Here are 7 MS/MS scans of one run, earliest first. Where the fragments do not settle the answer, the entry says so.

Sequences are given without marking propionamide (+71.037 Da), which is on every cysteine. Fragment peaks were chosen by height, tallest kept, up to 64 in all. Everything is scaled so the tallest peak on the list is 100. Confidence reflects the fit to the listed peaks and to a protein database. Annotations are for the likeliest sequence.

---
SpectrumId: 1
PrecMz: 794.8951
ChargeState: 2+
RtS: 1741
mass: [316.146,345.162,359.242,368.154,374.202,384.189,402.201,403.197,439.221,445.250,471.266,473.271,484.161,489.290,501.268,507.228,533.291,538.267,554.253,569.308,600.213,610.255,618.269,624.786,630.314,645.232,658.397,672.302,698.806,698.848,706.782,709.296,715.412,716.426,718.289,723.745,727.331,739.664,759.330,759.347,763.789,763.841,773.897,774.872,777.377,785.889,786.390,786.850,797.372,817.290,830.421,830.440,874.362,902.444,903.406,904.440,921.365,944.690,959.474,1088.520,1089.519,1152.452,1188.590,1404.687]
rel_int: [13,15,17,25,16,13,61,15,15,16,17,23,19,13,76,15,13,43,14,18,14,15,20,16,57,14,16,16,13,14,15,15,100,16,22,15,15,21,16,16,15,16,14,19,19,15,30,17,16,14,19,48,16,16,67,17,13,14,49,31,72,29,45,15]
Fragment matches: 359.242 [y3] | 374.202 [a4] | 384.189 [b4-H2O] | 402.201 [b4] | 471.266 [y4-NH3] | 473.271 [a5] | 501.268 [b5] | 630.314 [b6] | 658.397 [y6] | 715.412 [y7] | 759.347 [b7] | 785.889 [precursor-H2O 2+] | 786.390 [precursor-NH3 2+] | 830.440 [y8] | 874.362 [b8] | 959.474 [y9] | 1088.520 [y10]
Interpretation: GKSEVEEN[Deamidated]GAVEIAR
Assignment confidence: 99%
Calculated monoisotopic mass: 1587.7740 Da; Precursor mass error: +1.0 ppm; Species: Homo sapiens; Neutral mass: 1587.776 Da

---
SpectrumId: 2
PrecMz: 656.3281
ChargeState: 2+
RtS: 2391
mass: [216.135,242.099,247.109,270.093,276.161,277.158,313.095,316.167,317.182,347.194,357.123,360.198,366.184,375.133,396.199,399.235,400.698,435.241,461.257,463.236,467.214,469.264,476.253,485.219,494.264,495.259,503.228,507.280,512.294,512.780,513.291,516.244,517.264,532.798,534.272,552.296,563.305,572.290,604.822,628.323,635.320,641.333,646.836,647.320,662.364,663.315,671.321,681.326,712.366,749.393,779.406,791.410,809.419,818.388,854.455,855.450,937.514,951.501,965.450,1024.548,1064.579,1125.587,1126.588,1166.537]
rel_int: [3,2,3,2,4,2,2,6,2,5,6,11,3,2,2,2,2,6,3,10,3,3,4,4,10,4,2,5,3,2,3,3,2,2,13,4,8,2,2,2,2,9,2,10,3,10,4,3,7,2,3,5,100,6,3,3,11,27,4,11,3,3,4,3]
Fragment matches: 276.161 [y2] | 317.182 [b3] | 347.194 [y3] | 366.184 [b7 2+] | 400.698 [b8-H2O 2+] | 476.253 [y4-H2O] | 494.264 [y4] | 647.320 [precursor-H2O 2+] | 818.388 [b8] | 965.450 [b9]
Interpretation: STKEDAVSFAEK
Assignment confidence: 40%
Neutral mass: 1310.642 Da

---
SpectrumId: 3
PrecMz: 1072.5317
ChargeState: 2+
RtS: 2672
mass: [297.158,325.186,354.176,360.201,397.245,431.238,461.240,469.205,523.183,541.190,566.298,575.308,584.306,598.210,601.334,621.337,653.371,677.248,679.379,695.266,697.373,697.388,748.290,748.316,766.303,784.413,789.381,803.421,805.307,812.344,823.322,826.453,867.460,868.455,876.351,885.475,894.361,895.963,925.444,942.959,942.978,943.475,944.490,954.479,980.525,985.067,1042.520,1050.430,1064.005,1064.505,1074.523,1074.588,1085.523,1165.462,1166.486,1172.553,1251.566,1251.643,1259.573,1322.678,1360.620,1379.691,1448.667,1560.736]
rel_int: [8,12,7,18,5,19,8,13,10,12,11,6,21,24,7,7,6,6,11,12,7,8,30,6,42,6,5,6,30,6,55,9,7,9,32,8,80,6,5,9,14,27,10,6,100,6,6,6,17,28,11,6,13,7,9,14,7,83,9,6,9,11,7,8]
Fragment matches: 461.240 [y4] | 566.298 [b6-H2O] | 584.306 [b6] | 679.379 [b7-H2O] | 697.388 [b7] | 784.413 [b8] | 789.381 [y7] | 867.460 [b9-H2O] | 868.455 [b9-NH3] | 885.475 [b9] | 942.978 [y18 2+] | 943.475 [y18 2+ M+1] | 954.479 [b10-H2O] | 1042.520 [b11-NH3] | 1064.005 [precursor-NH3 2+] | 1064.505 [precursor-NH3 2+ M+1] | 1085.523 [y10] | 1172.553 [y11] | 1259.573 [y12] | 1360.620 [y13] | 1560.736 [y15]
Interpretation: STAPQVLSTSSPAQQAENEAK
Assignment confidence: 90%
Calculated monoisotopic mass: 2143.0393 Da; Precursor mass error: +4.4 ppm; Species: Homo sapiens; Neutral mass: 2143.049 Da

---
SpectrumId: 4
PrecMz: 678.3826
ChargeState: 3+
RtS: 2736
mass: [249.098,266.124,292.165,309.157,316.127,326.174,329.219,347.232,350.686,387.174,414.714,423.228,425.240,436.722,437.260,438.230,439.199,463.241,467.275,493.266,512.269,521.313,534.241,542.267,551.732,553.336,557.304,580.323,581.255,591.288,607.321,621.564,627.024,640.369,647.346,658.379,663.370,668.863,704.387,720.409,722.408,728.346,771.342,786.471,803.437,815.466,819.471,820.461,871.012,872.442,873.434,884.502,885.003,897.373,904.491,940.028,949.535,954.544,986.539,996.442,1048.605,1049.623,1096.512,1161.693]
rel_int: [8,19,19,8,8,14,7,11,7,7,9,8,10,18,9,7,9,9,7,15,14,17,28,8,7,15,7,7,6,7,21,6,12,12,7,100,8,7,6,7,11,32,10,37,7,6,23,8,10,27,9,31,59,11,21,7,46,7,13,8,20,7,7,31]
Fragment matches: 249.098 [b2-NH3] | 266.124 [b2] | 292.165 [int YK] | 329.219 [y3-H2O] | 347.232 [y3] | 425.240 [int PVDL] | 436.722 [b9 2+] | 493.266 [b10 2+] | 512.269 [int PVDLS] | 534.241 [b6] | 640.369 [y6-H2O] | 658.379 [y6] | 786.471 [y7] | 872.442 [b9] | 884.502 [y17 2+] | 885.003 [y17 2+ M+1] | 940.028 [y18-NH3 2+] | 949.535 [y8] | 1048.605 [y9] | 1161.693 [y10]
Interpretation: HQPGGGKVQ[Ammonia-loss]IVYKPVDLSK
Assignment confidence: 40%
Neutral mass: 2032.126 Da

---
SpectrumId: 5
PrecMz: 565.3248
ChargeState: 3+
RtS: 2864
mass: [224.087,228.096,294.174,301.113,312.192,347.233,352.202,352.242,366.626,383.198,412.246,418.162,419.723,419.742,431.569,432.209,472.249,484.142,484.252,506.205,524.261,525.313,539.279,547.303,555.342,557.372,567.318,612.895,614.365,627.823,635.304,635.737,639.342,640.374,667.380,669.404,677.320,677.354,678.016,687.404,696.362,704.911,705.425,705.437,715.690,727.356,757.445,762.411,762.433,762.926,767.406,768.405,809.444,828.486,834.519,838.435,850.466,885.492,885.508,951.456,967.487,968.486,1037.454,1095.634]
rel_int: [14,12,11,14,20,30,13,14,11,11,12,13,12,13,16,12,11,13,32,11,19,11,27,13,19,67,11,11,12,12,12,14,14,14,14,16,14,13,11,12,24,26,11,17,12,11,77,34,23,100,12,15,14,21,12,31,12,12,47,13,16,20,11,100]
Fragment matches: 301.113 [int N[Deamidated]GQ] | 312.192 [int PIT] | 347.233 [y3] | 557.372 [y5] | 696.362 [b7] | 704.911 [y14 2+] | 757.445 [y7] | 762.433 [y15 2+] | 809.444 [b8] | 828.486 [y8] | 885.508 [y9] | 1095.634 [y11]
Interpretation: GLN[Deamidated]GQKPLGAAEPITVK
Assignment confidence: 98%
Calculated monoisotopic mass: 1692.9410 Da; Precursor mass error: +6.8 ppm; Species: Homo sapiens; Neutral mass: 1692.953 Da

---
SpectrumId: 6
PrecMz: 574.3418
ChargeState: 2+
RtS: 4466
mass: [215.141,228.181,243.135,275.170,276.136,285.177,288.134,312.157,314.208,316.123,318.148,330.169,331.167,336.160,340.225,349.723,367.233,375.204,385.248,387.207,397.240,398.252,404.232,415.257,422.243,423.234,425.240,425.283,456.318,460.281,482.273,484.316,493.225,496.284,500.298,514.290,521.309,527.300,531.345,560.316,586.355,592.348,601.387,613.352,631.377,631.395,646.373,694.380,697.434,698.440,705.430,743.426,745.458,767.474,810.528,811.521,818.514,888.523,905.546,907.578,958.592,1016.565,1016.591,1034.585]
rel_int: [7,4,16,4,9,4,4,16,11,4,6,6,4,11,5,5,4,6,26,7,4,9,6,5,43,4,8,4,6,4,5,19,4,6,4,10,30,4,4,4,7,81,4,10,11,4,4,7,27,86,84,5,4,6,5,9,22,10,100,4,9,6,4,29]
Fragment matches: 215.141 [a2] | 243.135 [b2] | 275.170 [y2] | 276.136 [int FQ] | 312.157 [b3-H2O] | 314.208 [int SLI] | 330.169 [b3] | 375.204 [int VFQ] | 385.248 [int SLIA] | 404.232 [y3-H2O] | 422.243 [y3] | 425.240 [b4-H2O] | 521.309 [y4] | 592.348 [y5] | 705.430 [y6] | 818.514 [y7] | 888.523 [y8-NH3] | 905.546 [y8] | 1016.565 [y9-H2O] | 1034.585 [y9]
Interpretation: IESLIAVFQK
Assignment confidence: 99%
Calculated monoisotopic mass: 1146.6649 Da; Precursor mass error: +3.6 ppm; Species: Homo sapiens; Neutral mass: 1146.669 Da

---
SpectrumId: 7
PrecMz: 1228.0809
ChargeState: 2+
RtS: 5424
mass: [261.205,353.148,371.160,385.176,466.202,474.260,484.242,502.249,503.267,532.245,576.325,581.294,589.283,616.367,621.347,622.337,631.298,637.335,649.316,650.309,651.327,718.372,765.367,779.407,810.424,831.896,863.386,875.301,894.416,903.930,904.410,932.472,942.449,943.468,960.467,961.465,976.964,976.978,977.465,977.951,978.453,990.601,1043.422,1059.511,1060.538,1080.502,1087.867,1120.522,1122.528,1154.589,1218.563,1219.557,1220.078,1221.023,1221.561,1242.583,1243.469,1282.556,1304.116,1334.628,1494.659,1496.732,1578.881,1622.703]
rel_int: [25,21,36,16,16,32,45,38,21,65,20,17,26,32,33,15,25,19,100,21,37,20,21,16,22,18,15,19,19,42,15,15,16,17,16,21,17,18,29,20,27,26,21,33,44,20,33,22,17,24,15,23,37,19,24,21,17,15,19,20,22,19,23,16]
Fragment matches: no assignments
Interpretation: unknown
Neutral mass: 2454.147 Da

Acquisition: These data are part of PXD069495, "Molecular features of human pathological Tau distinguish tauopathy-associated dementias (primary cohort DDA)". Species sampled: Homo sapiens. Experimental condition: material: cerebral cortex; clinical group: Alzheimer disease; extract: sarkosyl-insoluble fraction. Protease used: trypsin. What were the spectra measured on? timsTOF Pro.